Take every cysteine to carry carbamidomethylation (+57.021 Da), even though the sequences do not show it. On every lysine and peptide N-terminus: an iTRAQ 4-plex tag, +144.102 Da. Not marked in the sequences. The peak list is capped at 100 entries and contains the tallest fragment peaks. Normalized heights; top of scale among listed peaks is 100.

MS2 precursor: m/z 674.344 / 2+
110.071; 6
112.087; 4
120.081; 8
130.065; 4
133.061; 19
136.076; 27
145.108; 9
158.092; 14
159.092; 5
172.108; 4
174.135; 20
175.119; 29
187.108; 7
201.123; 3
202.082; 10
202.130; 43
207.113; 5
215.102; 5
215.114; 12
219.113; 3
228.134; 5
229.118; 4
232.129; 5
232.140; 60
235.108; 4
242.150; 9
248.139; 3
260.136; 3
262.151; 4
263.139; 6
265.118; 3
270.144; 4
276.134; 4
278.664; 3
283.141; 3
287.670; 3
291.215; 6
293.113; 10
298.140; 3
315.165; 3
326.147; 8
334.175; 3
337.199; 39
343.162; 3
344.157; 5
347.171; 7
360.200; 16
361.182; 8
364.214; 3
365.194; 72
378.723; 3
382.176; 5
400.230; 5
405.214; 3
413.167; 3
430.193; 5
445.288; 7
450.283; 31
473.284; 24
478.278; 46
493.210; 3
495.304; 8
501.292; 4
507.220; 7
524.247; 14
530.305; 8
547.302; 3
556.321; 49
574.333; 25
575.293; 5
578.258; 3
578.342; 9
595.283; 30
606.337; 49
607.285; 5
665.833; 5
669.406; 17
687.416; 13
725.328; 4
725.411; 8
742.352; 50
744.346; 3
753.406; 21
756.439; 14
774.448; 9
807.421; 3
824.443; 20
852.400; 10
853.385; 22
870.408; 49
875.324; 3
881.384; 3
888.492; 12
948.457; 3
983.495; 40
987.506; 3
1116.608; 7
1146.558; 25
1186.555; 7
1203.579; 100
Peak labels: 112.087 immonium R-NH3 | 120.081 immonium F | 136.076 immonium Y | 145.108 tag ion | 158.092 y1-NH3 | 174.135 a1 | 175.119 y1 | 202.130 b1 | 207.113 internal-AY-CO | 215.114 y2-NH3 | 219.113 internal-FA | 232.140 y2 | 235.108 internal-AY | 242.150 internal-LQ | 248.139 internal-QF-CO | 265.118 internal-YE-CO | 276.134 internal-QF | 293.113 internal-YE | 337.199 a2 | 344.157 y3-NH3 | 347.171 internal-QFA | 361.182 y3 | 365.194 b2 | 382.176 internal-FAY | 405.214 internal-YLQ | 450.283 a3 | 478.278 b3 | 507.220 y4-NH3 | 524.247 y4 | 578.258 y5-NH3 | 578.342 a4 | 595.283 y5 | 606.337 b4 | 665.833 precursor-NH3²⁺ | 725.328 y6-NH3 | 725.411 a5 | 742.352 y6 | 753.406 b5 | 807.421 b6-NH3 | 824.443 b6 | 852.400 y7-H2O | 853.385 y7-NH3 | 870.408 y7 | 983.495 y8 | 987.506 b7 | 1146.558 y9
Interpretation: GYLQFAYEGR (confidence 99%)
Formula: C60[13C]3H90N15[15N]O17; Monoisotopic mass: 1346.6741 Da; Residues the ladder does not order: none

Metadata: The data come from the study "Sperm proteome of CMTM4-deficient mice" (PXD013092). Taxon: Mus musculus. The sample: material: sperm; itraq mix: Cmtm4 knockout and wild type. Enzyme: trypsin. Mass spectrometer used: Q Exactive.